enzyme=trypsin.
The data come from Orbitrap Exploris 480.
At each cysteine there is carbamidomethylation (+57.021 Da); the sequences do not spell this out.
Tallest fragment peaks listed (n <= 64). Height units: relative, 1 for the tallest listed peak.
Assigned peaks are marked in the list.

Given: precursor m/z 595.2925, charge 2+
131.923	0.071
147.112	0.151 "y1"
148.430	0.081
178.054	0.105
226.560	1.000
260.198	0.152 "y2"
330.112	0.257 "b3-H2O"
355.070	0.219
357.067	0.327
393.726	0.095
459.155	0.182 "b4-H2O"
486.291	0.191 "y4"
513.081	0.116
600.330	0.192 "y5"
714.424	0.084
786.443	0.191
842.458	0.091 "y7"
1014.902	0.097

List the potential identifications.
  EAM[+15.9949]EINPELK: 99%

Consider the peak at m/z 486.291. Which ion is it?
Identity of m/z 486.291: y4 - the last 4 residues (PELK), charge 1+.

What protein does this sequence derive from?
O-glycosyl hydrolase (Ferpe_0453, H9UAQ0), residues 183 to 192.

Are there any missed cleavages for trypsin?
Missed sites: 0.

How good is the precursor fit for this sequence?
The computed m/z is 595.2921; the error is therefore +0.7 ppm.